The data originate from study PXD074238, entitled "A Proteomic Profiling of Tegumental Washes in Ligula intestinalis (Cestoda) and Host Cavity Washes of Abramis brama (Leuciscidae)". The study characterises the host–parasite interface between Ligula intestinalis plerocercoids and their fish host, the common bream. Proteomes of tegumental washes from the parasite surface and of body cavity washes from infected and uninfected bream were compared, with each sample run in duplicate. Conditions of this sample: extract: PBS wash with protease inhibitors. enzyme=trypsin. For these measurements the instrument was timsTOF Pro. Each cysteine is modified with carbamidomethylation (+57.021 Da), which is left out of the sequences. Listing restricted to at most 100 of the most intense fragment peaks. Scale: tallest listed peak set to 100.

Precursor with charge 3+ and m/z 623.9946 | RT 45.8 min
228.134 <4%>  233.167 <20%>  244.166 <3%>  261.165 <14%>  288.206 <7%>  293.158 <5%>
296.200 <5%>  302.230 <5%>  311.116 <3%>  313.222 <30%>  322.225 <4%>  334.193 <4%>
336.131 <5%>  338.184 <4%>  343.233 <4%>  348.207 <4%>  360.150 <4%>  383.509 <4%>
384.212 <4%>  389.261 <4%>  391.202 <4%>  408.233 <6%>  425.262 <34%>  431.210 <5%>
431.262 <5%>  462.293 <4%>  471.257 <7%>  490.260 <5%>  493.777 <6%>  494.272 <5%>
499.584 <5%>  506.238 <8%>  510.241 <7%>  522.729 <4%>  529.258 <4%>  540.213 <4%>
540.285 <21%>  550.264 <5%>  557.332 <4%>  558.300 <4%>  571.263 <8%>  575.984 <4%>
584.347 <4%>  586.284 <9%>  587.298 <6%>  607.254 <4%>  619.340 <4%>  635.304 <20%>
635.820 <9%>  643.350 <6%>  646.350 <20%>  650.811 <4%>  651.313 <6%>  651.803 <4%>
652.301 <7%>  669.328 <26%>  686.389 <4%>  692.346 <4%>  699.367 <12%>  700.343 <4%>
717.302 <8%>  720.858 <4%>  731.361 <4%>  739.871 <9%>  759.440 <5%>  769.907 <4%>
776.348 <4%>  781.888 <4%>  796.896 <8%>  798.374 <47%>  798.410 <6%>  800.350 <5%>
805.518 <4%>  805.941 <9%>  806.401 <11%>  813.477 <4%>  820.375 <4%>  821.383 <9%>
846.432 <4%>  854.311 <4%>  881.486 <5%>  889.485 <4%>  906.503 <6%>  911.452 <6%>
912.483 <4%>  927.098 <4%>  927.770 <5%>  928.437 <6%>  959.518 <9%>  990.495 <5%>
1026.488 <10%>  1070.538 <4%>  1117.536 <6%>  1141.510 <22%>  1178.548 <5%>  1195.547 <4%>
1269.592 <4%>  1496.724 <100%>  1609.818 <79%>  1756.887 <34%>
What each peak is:
mz,ion
1496.724,y13
1609.818,y14
798.374,y6
1756.887,y15
425.262,y3
669.328,y5
1141.510,y9
540.285,y4
635.304,y10²⁺
233.167,a2
1026.488,y8
959.518,b9
739.871,y13-H2O²⁺
796.896,y14-NH3²⁺
571.263,y9²⁺
652.301,y5-NH3
471.257,b9-H2O²⁺
288.206,y2
911.452,y7
408.233,y3-NH3
651.313,y5-H2O
431.262,b4
499.584,y13³⁺
1269.592,y10
228.134,int(IGG)
Candidates, best first: {"IFIGGLKDDIEEDHLR": "99%"}
Molecular formula: C83H132N22O27
Error: -0.7 ppm
Intensity explained: 55%